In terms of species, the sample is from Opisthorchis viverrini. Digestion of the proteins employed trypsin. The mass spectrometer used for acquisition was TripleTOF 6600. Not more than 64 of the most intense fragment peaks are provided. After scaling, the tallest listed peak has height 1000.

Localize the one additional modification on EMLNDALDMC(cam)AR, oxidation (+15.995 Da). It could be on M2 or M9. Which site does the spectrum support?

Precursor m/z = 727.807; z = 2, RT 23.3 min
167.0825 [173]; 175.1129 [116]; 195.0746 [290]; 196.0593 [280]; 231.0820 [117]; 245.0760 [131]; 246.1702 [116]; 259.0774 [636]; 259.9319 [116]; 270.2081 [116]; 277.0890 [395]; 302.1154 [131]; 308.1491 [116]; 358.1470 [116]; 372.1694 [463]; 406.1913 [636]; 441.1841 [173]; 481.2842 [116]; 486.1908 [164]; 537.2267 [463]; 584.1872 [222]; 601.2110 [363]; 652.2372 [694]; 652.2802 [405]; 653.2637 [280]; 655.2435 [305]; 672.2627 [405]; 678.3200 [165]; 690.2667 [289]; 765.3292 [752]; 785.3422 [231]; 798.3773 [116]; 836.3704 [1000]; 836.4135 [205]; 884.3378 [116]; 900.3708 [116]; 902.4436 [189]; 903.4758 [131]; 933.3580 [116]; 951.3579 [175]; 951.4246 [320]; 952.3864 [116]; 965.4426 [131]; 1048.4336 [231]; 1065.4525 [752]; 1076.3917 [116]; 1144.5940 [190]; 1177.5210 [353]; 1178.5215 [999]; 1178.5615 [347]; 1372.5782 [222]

Position of the modification: M2. Written out: EM(ox)LNDALDMC(cam)AR. Supporting ion data: y6 at 765.3292, y7 at 836.3704 and y10 at 1178.5215. Fit: M2, not M9.

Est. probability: 0.99
Peaks accounted for: 259.0774 b2-18 | 277.0890 b2 | 406.1913 y3 | 537.2267 y4 | 672.2627 b6-18 | 690.2667 b6 | 765.3292 y6 | 785.3422 b7-18 | 836.3704 y7 | 900.3708 b8-18 | 1048.4336 y9-17 | 1065.4525 y9 | 1178.5215 y10